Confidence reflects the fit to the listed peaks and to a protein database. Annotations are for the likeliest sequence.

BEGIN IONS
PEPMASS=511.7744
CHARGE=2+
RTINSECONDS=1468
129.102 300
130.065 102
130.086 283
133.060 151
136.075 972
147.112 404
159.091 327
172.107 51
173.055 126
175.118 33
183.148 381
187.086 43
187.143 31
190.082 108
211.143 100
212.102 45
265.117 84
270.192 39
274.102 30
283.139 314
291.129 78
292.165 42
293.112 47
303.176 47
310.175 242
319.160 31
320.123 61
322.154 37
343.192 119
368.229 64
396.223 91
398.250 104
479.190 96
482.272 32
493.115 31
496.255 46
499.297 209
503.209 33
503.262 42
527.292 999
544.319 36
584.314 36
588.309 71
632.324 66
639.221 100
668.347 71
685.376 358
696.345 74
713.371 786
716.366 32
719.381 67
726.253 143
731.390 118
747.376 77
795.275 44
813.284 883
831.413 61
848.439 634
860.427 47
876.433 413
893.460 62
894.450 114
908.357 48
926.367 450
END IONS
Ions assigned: 147.11 [y1 +K], 310.18 [y2 +Y], 496.26 [y3 +W], 270.19 [b2 +RL], 398.25 [b3 +Q], 527.29 [b4 +E], 713.37 [b5 +W], 876.43 [b6 +Y], 129.10 [y1-H2O], 130.09 [y1-NH3], 292.17 [y2-H2O], 696.35 [b5-NH3], 499.30 [a4], 685.38 [a5], 848.44 [a6], 503.26 [precursor-NH3 2+], 479.19 [int EWY], 136.08 [imm Y], 159.09 [imm W]
Best hit: RLQEWYK - 0.99
Precursor mass error: -0.3 ppm
Explained intensity: 57%
Bond coverage: 5 of 6
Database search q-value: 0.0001
Residues whose order the peaks leave open: R1-L2

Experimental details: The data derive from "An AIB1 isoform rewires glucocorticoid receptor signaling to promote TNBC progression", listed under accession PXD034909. Organism(s): Homo sapiens. Sample conditions: strain: HEK-293T; material: cells; genotype: transient overexpression of murine AIB1 exon 5 skipped isoform (AIB1∆5); time: 24 h after transfection; treatment: pull-down with anti-AIB1 antibody; extract: AIB1 immunoprecipitate. Proteins were subjected to digestion with trypsin. Precursors were fragmented using HCD; instrument: Orbitrap Fusion Lumos.